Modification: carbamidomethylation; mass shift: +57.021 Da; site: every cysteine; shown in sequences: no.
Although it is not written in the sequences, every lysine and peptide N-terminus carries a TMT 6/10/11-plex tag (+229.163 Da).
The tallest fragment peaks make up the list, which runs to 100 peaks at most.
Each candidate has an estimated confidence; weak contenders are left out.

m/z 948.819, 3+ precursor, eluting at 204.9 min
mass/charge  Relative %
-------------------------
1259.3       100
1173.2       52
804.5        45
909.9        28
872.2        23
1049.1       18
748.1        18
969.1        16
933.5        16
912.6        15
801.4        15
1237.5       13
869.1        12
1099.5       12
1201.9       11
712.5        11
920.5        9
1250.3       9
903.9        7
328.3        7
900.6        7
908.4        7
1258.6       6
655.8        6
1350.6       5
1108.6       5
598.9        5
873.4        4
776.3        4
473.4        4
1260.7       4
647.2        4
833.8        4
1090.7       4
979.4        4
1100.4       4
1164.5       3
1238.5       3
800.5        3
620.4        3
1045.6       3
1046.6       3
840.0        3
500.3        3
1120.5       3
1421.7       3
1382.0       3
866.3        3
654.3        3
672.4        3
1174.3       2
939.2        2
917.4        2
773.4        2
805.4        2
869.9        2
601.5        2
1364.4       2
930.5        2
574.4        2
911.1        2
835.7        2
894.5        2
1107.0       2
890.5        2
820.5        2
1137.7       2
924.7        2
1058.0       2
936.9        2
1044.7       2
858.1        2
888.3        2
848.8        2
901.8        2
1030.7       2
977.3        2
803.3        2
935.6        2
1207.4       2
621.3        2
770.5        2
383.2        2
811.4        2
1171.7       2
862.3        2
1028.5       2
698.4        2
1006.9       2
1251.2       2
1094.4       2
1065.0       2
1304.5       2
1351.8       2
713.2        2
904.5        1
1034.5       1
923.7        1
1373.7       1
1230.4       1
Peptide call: KGGTGSSYNLAIEEACTFGDPIV
Certainty: firm
Modified residues: only the fixed ones
Calculated monoisotopic mass: 2843.4417 Da
Share of listed intensity explained: 58%
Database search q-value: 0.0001
Source protein: Cathepsin Z (Ctsz, Q9R1T3)
Residues: 284-306
Observed mass: 2843.435 Da
Cleavage: one end was not made by the enzyme
Residues whose order the peaks leave open: K1-Y8, N9-L10, P21-I22
Fragment ions:
* 328.3 = y3
* 500.3 = y5
* 598.9 = b8 2+
* 712.5 = b10 2+
* 748.1 = b11 2+
* 804.5 = b12 2+
* 869.1 = b13 2+
* 908.4 = y8
* 933.5 = b14 2+
* 969.1 = b15 2+
* 979.4 = y9
* 1049.1 = b16 2+
* 1099.5 = b17 2+
* 1108.6 = y10
* 1173.2 = b18 2+
* 1201.9 = b19 2+
* 1237.5 = y11
* 1238.5 = y11 M+1
* 1250.3 = b20-H2O 2+
* 1259.3 = b20 2+
* 1350.6 = y12
* 1351.8 = y12 M+1
* 1364.4 = b22 2+
* 1421.7 = y13

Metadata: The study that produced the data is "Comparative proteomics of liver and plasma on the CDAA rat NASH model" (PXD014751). Source organism: Rattus norvegicus. Conditions of this sample: strain: Han Wistar (RjHan:WI); time: 12 weeks on diet; diet: CDAA and CSAA animals mixed in one TMT plex. The protease used was trypsin. Tandem mass spectra were obtained on Orbitrap Fusion Lumos by means of CID fragmentation. Fragment tolerance: 0.5 m/z.